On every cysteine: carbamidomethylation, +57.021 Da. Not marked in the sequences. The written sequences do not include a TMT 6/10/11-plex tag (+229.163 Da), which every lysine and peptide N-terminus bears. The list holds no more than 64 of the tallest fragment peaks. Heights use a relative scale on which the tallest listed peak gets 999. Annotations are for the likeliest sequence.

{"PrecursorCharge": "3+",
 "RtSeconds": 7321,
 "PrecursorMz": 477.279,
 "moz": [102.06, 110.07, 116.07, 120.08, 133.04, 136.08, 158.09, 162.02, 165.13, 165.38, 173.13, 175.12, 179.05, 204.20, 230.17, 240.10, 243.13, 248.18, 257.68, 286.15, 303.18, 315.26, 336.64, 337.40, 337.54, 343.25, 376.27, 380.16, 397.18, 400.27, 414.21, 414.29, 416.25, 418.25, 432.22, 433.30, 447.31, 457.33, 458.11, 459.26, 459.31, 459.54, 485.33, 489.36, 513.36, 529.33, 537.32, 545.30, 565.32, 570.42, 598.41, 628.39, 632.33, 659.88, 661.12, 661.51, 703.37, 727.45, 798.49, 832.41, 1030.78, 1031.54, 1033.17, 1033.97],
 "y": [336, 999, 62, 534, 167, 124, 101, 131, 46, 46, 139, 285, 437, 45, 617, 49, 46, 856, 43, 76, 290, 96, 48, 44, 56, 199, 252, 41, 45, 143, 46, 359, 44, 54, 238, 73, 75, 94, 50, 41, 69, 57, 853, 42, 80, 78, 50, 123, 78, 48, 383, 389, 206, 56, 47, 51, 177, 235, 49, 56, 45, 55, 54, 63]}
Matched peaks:
| m/z | ion |
|---|---|
| 485.33 | b3 |
| 230.17 | whole tag |
| 598.41 | b4 |
| 414.29 | b2 |
| 102.06 | imm E |
| 303.18 | y2 |
| 175.12 | y1 |
| 432.22 | y3 |
| 727.45 | b5 |
| 632.33 | y5 |
| 343.25 | b1 |
| 703.37 | y6 |
| 545.30 | y4 |
| 158.09 | y1-NH3 |
| 315.26 | a1 |
| 457.33 | a3 |
| 286.15 | y2-NH3 |
| 832.41 | y7 |
| 798.49 | b6 |
| 570.42 | a4 |
| 414.21 | y3-H2O |
Proposed peptides:
#1 LAALEASIEQR - high
Mods: only the fixed ones | Monoisotopic mass: 1428.8139 Da | Intensity explained: 45% | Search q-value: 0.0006 | Species: Mus musculus | Measured neutral mass: 1428.815 Da

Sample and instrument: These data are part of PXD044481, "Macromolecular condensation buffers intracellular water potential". Sample from Mus musculus. Recorded for this sample: material: primary lung fibroblasts; tmt channels: control, hypoosmotic, hyperosmotic, low temperature, high temperature (duplicates) mixed in one run. For digestion, trypsin was used. Acquired on Q Exactive with HCD.